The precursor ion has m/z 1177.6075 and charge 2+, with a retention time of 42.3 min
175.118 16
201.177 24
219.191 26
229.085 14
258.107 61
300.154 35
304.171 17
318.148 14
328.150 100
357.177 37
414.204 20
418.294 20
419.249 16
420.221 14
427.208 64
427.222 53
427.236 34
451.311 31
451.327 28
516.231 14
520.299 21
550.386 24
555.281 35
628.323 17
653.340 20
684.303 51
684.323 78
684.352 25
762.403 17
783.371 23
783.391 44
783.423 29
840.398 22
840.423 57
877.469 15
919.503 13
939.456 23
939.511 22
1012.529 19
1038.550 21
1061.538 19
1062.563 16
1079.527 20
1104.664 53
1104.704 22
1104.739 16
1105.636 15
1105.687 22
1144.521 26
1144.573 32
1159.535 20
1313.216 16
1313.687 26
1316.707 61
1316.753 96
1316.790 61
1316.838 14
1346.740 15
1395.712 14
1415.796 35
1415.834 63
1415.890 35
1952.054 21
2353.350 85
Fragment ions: 451.31 is y1, 550.39 is y2, 1104.66 is y7, 1316.75 is y9, 1415.80 is y10, 229.09 is b2, 328.15 is b3, 427.22 is b4, 555.28 is b5, 684.32 is b6, 783.39 is b7, 840.40 is b8, 1038.55 is b10, 300.15 is a3, 357.18 is int(VQE)
Sequence: [Acetyl]-ADVVQEVGVVPDPTQIDVK[iTRAQ8plex] - 99%
Theoretical neutral mass: 2353.2684 Da
Error: -28.8 ppm
Share of listed intensity explained: 34%
Bond coverage: 12 of 18
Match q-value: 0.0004
Protein: Small ribosomal subunit protein uS7 domain-containing protein (Ahy_A02g005859, A0A445E7W3)
Protein positions: 2-20
Measured neutral mass: 2353.200 Da

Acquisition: Species sampled: Arachis hypogaea. Experimental condition: run type: fraction series; material: shell; extract: high-pH reversed-phase peptide fraction; itraq channels: mixed treatment conditions. Proteins were subjected to digestion with trypsin. Instrument used: TripleTOF 5600.